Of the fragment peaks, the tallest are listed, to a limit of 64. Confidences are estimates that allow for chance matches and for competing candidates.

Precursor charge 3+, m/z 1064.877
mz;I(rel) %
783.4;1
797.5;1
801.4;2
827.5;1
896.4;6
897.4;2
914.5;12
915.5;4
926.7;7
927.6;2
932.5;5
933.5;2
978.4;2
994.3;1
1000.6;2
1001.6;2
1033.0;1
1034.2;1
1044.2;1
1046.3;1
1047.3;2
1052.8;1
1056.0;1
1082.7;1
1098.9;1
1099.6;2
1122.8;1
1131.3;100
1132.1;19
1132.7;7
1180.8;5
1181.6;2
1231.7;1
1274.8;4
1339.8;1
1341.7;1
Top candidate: MLSALESTVPPSQPPPVGTSAIHM[Oxidation]SLLEMR
Chance of being right: 0.30
Not ruled out: MLSALESTVPPSQPPPVGTSAIHMSLLEM[Oxidation]R (confidence 0.25)
Interpreted peaks (top candidate): 926.7 is y17++, 1131.3 is y21++, 1180.8 is y22++, 1274.8 is y24++, 932.5 is b9, 914.5 is b9-H2O, 1001.6 is a10, 915.5 is b9-H2O M+1, 933.5 is b9 M+1

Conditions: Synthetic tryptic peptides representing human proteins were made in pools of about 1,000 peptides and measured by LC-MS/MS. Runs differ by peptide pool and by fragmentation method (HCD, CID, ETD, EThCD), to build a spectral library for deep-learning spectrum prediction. Sample details: run type: standard; material: synthetic tryptic peptide pool. The peptide ions were fragmented by CID; the mass spectrometer was Orbitrap Fusion ETD. Fragments were measured at unit resolution, so match them within 0.5 m/z. Source: synthetic peptides.